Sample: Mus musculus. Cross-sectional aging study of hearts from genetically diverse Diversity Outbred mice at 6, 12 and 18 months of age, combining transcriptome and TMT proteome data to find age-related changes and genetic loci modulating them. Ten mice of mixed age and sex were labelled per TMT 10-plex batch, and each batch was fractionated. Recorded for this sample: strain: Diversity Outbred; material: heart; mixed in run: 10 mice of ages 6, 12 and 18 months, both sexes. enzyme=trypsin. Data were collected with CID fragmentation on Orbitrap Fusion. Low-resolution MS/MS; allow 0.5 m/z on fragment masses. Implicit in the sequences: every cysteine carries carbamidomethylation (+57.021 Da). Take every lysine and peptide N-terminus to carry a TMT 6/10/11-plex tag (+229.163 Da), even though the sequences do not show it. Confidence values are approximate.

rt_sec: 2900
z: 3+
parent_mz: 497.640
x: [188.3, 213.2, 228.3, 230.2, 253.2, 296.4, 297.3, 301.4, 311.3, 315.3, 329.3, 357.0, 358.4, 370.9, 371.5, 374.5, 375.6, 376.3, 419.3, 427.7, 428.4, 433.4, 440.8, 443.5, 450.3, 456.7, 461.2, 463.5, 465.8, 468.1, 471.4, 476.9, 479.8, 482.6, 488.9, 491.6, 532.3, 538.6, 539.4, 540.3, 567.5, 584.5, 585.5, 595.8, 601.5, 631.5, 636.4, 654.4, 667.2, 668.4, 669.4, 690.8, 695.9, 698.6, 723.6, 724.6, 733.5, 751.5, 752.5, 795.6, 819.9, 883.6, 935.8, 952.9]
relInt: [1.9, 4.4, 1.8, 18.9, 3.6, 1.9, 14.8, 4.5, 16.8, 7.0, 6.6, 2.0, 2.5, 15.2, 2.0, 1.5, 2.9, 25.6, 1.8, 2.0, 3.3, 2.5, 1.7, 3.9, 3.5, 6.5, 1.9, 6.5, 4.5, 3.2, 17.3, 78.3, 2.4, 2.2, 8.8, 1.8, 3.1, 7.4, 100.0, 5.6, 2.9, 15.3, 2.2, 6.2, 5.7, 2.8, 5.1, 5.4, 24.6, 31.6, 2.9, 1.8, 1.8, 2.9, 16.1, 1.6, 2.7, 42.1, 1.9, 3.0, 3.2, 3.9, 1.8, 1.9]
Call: AGLLRPDYK [firm, 99%]
Mods: only the fixed ones
Formula: C63[13C]8H117N15[15N]2O17
Calculated mass: 1489.9022 Da
Matched intensity: 60%
Source protein: N-acetylmuramoyl-L-alanine amidase (Pglyrp2, Q8VCS0)
Protein positions: 490-498
Measured neutral mass: 1489.898 Da
Order not fixed by the main ion series: none
Assignments: {"297.3": "y5-18(3+)", "301.4": "b1", "370.9": "b5(2+)", "376.3": "y1", "471.4": "b3", "476.9": "b7(2+)", "539.4": "y2", "540.3": "y2 M+1", "567.5": "y7(2+)", "584.5": "b4", "585.5": "b4 M+1", "636.4": "y3-18", "654.4": "y3", "723.6": "b5-17", "724.6": "b5-17 M+1", "733.5": "y4-18", "751.5": "y4", "752.5": "y4 M+1"}